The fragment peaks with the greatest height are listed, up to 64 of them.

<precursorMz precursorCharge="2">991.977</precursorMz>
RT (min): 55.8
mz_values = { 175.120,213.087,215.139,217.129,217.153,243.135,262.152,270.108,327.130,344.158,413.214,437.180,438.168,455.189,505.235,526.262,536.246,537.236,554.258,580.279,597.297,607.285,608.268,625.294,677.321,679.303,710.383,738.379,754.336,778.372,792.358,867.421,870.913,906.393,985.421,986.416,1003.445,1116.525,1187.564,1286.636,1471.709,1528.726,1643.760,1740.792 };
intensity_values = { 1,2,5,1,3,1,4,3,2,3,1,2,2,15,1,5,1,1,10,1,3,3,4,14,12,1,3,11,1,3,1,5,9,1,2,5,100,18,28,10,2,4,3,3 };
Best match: EIPDGGQVAIPNDATNESR
Probability: 99%
PTMs: none
Matched intensity: 81%
Backbone bonds with an ion: 14 of 18
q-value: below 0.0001
Source protein: Lipoprotein (IGS65_008920, A0AAX1K2N1)
Location: 132-150
Observed mass: 1981.939 Da
Marked peaks: y9 at 1003.445, y11 at 1187.564, y10 at 1116.525, internal-PDGGQ at 455.189, y6 at 677.321, y12 at 1286.636, internal-PDGGQV at 554.258, y17^2 at 870.913, y9-NH3 at 986.416, a2 at 215.139, b9 at 867.421, y2 at 262.152, y15 at 1528.726, internal-PDG at 270.108, b8-H2O at 778.372, y17 at 1740.792, y16 at 1643.760, internal-PND at 327.130, internal-PD at 213.087, y9-H2O at 985.421, y14 at 1471.709, b7-H2O at 679.303, y8 at 906.393, b2 at 243.135, y7 at 792.358, y4 at 505.235, y1 at 175.120

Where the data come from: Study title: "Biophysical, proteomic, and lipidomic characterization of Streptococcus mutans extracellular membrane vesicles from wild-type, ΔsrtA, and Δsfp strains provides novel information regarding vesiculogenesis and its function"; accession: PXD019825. The sample comes from Streptococcus mutans serotype C. Sample conditions: material: cytoplasmic membrane; medium: Terleckyj defined medium; genotype: srtA deletion. Proteins were subjected to digestion with trypsin. The peptides were measured on Q Exactive HF.